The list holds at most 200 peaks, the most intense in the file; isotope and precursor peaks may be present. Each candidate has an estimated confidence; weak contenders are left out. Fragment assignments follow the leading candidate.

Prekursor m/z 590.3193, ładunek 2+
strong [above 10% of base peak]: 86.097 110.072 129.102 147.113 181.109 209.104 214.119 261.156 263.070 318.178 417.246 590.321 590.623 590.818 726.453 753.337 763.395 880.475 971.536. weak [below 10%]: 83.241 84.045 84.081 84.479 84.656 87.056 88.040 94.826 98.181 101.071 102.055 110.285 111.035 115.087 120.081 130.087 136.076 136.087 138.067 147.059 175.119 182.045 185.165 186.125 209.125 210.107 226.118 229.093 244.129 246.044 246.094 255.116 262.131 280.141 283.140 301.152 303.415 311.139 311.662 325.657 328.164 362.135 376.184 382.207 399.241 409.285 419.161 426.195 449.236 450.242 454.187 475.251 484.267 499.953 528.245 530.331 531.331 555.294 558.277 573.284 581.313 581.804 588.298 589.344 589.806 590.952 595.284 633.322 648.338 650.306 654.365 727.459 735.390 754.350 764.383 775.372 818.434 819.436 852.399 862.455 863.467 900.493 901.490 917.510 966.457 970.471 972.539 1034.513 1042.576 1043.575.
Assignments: 147.11: y1; 261.16: y2; 318.18: y3; 417.25: y4; 530.33: y5; 726.45: y7; 900.49: y8; 971.54: y9; 1042.58: y10; 209.10: b2; 280.14: b3; 454.19: b4; 650.31: b6; 325.66: b6^2+; 763.40: b7; 862.46: b8; 129.10: y1-18; 130.09: y1-17; 244.13: y2-17; 301.15: y3-17; 262.13: b3-18; 181.11: a2; 426.20: a4; 581.31: parent-18^2+; 581.80: parent-17^2+; 590.32: parent^2+; 409.29: internal-PVLV; 84.08: imm. K-17; 86.10: imm. L/I; 87.06: imm. N; 110.07: imm. H; 210.11: b2 M+1; 531.33: y5 M+1; 590.82: parent^2+ M+1; 727.46: y7 M+1; 901.49: y8 M+1; 972.54: y9 M+1; 1043.58: y10 M+1
Best match: HAAC[Propionamide]PVLVGNK - 99%
Mods: propionamide on C4; Monoisotopic mass: 1178.6230 Da; Mass error: +0.9 ppm; Bonds covered: 9 of 10; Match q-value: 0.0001; Protein match: Prolyl 4-hydroxylase subunit alpha-1 (P4HA1, P13674); Location: 500-510; Species: Homo sapiens; Observed mass: 1178.624 Da

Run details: Species sampled: Homo sapiens. Sample details: material: anti-Flag immunoprecipitate from whole-cell lysate; extract: Flag affinity pull-down, SDS-PAGE gel bands. Digestion of the proteins employed trypsin. The fragmentation method was HCD, and the measurements were made on Q Exactive HF.